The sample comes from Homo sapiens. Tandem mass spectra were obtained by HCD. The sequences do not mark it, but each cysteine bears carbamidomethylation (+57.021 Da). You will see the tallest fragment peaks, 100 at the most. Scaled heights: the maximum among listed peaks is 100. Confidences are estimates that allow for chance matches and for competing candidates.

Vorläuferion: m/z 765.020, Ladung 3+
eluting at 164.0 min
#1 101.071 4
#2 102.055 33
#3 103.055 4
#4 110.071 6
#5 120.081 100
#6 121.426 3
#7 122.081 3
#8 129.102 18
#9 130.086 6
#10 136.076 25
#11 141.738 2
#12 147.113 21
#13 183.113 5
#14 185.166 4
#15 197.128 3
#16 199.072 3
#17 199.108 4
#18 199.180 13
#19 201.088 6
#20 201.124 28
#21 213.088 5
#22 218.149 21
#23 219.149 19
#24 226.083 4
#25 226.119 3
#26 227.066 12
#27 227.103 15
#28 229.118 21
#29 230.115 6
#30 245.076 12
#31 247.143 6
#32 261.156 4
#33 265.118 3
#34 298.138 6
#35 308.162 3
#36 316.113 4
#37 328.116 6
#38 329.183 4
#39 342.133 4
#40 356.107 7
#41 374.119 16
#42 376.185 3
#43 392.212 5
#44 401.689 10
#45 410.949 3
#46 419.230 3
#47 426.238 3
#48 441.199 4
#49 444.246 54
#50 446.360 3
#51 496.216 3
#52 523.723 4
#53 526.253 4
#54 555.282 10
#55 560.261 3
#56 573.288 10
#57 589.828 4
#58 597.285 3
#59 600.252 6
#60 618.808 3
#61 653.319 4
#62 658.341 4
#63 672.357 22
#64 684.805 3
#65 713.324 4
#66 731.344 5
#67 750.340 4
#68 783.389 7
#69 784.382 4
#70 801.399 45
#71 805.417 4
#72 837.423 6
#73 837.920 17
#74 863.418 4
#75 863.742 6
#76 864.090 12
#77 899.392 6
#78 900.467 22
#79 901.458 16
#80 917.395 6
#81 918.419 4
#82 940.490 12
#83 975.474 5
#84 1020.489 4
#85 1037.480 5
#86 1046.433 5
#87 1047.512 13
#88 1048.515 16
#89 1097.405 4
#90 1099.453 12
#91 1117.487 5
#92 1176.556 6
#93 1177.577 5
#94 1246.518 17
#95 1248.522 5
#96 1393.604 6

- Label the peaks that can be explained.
  147.113 -> y1+; 218.149 -> y2+; 444.246 -> y4+; 573.288 -> y5+; 672.357 -> y6+; 801.399 -> y7+; 900.467 -> y8+; 731.344 -> b8+; 917.395 -> b10+; 1046.433 -> b11+; 1117.487 -> b12+; 1246.518 -> b13+; 1393.604 -> b14+; 129.102 -> y1-H2O+; 130.086 -> y1-NH3+; 201.124 -> y2-NH3+; 329.183 -> y3-H2O+; 426.238 -> y4-H2O+; 555.282 -> y5-H2O+; 783.389 -> y7-H2O+; 784.382 -> y7-NH3+; 600.252 -> b7-H2O+; 713.324 -> b8-H2O+; 899.392 -> b10-H2O+; 1099.453 -> b12-H2O+; 199.108 -> internal EP-CO; 201.088 -> internal EA; 213.088 -> internal PD; 219.149 -> internal FV-CO; 227.103 -> internal EP; 229.118 -> internal VE; 247.143 -> internal FV; 298.138 -> internal PEA; 316.113 -> internal GEE; 376.185 -> internal EFV; 102.055 -> E immonium; 120.081 -> F immonium

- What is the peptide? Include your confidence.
  SGPDFGGLGEEAEFVEVEPEAK
Probability correct: 0.99

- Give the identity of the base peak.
  The ion observed at m/z 120.081 is F immonium. It represents the immonium ion of phenylalanine.

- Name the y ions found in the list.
  y1, y2, y4, y5, y6, y7 and y8.